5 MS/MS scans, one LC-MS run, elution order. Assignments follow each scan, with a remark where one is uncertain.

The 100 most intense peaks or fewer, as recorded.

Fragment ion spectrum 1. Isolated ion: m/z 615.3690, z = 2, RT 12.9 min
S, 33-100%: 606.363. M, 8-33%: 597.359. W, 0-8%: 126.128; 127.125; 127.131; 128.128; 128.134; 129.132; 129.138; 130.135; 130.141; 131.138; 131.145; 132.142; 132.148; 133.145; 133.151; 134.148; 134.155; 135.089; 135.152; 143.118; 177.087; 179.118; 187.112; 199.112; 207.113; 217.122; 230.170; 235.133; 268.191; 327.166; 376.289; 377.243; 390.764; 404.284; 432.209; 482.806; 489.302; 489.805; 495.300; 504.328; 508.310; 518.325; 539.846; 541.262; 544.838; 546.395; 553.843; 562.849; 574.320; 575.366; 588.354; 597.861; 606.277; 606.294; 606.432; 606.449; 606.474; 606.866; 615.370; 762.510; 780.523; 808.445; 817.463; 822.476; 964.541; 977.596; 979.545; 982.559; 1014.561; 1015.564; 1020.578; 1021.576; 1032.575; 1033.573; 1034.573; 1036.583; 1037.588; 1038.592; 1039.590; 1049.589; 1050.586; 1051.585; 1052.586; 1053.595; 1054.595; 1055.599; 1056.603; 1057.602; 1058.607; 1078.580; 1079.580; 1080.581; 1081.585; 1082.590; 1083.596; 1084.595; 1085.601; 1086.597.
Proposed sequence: unidentified

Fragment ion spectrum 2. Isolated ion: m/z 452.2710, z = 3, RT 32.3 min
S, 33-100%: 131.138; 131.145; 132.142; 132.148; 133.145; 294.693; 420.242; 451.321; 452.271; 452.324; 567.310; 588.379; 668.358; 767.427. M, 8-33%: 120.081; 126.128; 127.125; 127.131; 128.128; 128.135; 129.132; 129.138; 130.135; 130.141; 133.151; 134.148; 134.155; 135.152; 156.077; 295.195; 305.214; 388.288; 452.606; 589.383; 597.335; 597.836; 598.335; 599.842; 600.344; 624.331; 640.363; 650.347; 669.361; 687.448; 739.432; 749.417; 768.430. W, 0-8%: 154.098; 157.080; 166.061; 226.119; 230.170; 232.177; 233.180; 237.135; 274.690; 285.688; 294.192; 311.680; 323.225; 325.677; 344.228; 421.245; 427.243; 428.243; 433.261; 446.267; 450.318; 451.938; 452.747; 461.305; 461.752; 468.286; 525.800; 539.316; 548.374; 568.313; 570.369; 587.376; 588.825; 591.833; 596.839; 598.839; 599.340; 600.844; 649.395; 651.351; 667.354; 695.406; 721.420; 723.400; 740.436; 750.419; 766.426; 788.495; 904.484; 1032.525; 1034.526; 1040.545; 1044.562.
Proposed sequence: not identified

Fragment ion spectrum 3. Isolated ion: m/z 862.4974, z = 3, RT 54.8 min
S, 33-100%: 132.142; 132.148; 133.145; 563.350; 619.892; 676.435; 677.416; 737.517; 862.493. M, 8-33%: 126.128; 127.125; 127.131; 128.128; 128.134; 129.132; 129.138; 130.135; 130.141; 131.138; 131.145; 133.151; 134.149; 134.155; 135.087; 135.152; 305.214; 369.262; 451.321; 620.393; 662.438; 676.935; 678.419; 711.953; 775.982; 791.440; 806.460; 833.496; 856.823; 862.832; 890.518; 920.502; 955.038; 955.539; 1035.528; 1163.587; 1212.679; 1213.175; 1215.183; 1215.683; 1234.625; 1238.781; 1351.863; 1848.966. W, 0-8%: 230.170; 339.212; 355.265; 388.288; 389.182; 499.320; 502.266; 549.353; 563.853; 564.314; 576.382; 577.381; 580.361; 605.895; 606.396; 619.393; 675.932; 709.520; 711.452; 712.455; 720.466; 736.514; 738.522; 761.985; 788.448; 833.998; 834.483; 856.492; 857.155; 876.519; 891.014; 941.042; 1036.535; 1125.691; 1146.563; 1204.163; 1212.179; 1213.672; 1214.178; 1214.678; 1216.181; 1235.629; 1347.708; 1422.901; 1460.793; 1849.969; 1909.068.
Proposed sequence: (+304.21)-K(+304.21)PYQLIAQDNEPEK(+304.21)
Estimated probability: 0.90
Competing matches: n/a
Mods: a TMTpro tag on the N-terminus, a TMTpro tag on K1 and a TMTpro tag on K14
Molecular formula: C98[13C]21H192N22[15N]6O34
Explained intensity: 87%
Matched peaks: 126.128 [reporter ion] | 127.125 [reporter ion] | 127.131 [reporter ion] | 128.128 [reporter ion] | 128.134 [reporter ion] | 129.132 [reporter ion] | 129.138 [reporter ion] | 130.135 [reporter ion] | 130.141 [reporter ion] | 131.138 [reporter ion] | 131.145 [reporter ion] | 132.142 [reporter ion] | 132.148 [reporter ion] | 133.145 [reporter ion] | 133.151 [reporter ion] | 134.149 [reporter ion] | 134.155 [reporter ion] | 135.152 [reporter ion] | 305.214 [intact tag] | 339.212 [y3++] | 369.262 [b1++] | 389.182 [PYQ internal] | 451.321 [y1] | 499.320 [b3++] | 502.266 [PYQL internal] | 563.350 [b4++] | 563.853 [b4++ 13C] | 580.361 [y2] | 619.892 [b5++] | 620.393 [b5++ 13C] | 676.435 [b6++] | 676.935 [b6++ 13C] | 677.416 [y3] | 678.419 [y3 13C] | 709.520 [a1] | 711.953 [b7++] | 712.455 [b7++ 13C] | 737.517 [b1] | 738.522 [b1 13C] | 775.982 [b8++] | 788.448 [y4-H2O] | 806.460 [y4] | 833.496 [b9++] | 833.998 [b9++ 13C] | 856.492 [prec-H2O+++] | 856.823 [prec-NH3+++] | 857.155 [prec-NH3+++ 13C] | 862.493 [prec+++] | 862.832 [prec+++ 13C] | 890.518 [b10++] | 891.014 [b10++ 13C] | 920.502 [y5] | 955.038 [b11++] | 955.539 [b11++ 13C] | 1035.528 [y6] | 1036.535 [y6 13C] | 1125.691 [b4] | 1146.563 [y7-NH3] | 1163.587 [y7] | 1234.625 [y8] | 1235.629 [y8 13C] | 1238.781 [b5] | 1347.708 [y9] | 1351.863 [b6] | 1422.901 [b7] | 1460.793 [y10] | 1848.966 [y13] | 1849.969 [y13 13C] | 1909.068 [b11]

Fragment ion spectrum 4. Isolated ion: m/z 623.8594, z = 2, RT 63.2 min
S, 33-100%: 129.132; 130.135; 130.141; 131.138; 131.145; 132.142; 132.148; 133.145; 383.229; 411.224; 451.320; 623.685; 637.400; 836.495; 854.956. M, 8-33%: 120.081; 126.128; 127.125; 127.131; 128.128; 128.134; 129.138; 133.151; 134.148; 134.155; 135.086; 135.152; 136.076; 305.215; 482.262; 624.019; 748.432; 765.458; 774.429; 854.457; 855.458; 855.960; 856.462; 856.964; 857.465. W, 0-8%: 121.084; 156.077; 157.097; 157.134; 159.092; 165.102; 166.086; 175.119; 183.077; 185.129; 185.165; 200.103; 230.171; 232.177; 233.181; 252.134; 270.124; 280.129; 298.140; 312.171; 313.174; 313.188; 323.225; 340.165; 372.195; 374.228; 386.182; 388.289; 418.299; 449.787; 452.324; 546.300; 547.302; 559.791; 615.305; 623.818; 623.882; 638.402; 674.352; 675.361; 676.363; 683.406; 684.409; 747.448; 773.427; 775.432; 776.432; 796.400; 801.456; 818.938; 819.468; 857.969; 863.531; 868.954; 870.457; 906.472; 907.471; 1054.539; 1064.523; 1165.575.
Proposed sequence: no confident match

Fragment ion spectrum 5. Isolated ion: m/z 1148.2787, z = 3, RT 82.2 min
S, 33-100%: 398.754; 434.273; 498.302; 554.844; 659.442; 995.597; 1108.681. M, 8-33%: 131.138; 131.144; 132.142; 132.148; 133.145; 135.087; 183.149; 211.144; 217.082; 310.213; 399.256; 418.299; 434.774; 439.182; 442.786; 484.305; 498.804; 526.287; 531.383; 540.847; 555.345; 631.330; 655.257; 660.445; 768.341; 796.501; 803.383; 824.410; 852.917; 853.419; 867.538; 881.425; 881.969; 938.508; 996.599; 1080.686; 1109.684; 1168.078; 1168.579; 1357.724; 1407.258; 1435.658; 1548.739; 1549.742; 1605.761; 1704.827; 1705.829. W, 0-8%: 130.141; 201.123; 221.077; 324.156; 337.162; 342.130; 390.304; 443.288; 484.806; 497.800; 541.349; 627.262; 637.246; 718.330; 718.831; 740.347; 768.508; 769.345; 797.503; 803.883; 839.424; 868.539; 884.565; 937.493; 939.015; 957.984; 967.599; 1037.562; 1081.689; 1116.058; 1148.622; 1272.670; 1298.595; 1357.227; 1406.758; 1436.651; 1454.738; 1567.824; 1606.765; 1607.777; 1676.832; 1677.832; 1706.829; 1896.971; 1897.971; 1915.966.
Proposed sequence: unassigned

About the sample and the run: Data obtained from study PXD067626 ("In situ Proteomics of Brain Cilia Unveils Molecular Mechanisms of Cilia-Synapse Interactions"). The sample derives from Mus musculus. Streptavidin bead enrichment of biotinylated proteins, on-bead trypsin digestion, TMTpro labelling, pooling, high-pH reversed-phase fractionation (6 or 12 fractions); nanoLC on Accucore C18 with FAIMS on Orbitrap Exploris 480 or Ascend, HCD MS2. Experimental condition: extract: streptavidin-enriched biotinylated proteins; fraction: fraction 7. Proteins were cut into peptides with trypsin. For these spectra the fragmentation method was HCD.